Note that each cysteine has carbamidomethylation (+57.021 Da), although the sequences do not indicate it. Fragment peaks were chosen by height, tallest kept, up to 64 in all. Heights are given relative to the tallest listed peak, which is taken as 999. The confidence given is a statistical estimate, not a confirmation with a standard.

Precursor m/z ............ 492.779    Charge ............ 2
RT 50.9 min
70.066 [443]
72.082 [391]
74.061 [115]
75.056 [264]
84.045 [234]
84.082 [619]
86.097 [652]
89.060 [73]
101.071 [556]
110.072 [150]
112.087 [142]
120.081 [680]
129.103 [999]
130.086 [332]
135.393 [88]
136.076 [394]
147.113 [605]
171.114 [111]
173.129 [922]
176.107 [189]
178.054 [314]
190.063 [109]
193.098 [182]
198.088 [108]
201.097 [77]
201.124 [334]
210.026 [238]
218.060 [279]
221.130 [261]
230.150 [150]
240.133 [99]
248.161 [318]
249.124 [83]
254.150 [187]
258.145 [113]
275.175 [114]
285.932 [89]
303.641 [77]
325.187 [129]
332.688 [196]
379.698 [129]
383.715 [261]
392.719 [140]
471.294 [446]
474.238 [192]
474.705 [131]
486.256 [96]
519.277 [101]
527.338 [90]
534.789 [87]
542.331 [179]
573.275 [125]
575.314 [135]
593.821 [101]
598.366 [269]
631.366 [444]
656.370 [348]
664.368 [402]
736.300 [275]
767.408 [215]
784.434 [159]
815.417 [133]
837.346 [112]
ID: SLQNAPVQK
Match confidence: 99%
Runners-up: none
Formula: C42H73N13O14; Calculated mass: 983.5400 Da; Explained intensity: 50%; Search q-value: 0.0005; Taxon: Saccharomyces cerevisiae; Residues whose order the peaks leave open: S1-L2, P6-V7
Identified fragments: 129.103 (y1-H2O), 173.129 (a2), 86.097 (imm(L/I)), 84.082 (imm(K-NH3)), 147.113 (y1), 101.071 (imm(Q)), 471.294 (y4), 70.066 (imm(P)), 72.082 (imm(V)), 656.370 (y6), 201.124 (b2), 130.086 (y1-NH3), 84.045 (imm(Q-NH3)), 767.408 (y7-NH3), 542.331 (y5), 784.434 (y7), 392.719 (y7²⁺), 325.187 (int. PVQ), 275.175 (y2), 258.145 (y2-NH3)

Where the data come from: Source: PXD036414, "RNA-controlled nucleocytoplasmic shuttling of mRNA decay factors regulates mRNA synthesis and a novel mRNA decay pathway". Derived from Saccharomyces cerevisiae. FLAG-tagged Xrn1 interactome affinity purified from yeast, separated by SDS-PAGE, in-gel trypsin digestion, LC-MS/MS on Q Exactive. Digestion protease: trypsin. Precursors were fragmented using HCD; instrument: Q Exactive.